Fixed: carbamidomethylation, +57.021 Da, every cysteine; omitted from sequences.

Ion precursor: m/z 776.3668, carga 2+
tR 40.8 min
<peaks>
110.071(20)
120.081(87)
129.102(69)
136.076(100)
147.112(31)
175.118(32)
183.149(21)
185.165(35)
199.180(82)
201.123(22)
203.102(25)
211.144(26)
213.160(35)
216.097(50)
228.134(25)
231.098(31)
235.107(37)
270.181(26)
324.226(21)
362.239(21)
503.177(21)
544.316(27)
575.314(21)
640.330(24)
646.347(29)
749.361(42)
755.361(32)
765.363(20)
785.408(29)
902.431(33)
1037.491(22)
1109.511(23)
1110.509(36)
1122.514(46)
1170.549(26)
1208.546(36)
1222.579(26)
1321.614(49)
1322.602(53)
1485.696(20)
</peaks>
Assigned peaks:
ion	m/z
immonium F	120.08
y1	175.12
a2	203.10
b2	231.10
y5	575.31
y6	646.35
y9	1037.49
y11	1208.55
y12	1321.61
Candidate: TEIGNDFEALTEGR
Match confidence: probable
Alternatives: n/a
Precursor error: -1.4 ppm | Matched intensity: 24% | Bond coverage: 6 of 13 | From protein: V-type ATP synthase alpha chain (atpA, E6MFQ2) | Precursor neutral mass: 1550.719 Da

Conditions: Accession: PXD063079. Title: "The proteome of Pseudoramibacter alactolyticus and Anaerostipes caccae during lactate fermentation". Species listed for the study: Anaerostipes caccae and Pseudoramibacter alactolyticus. The digesting enzyme was trypsin. Tandem mass spectra were obtained on Q Exactive by means of HCD fragmentation.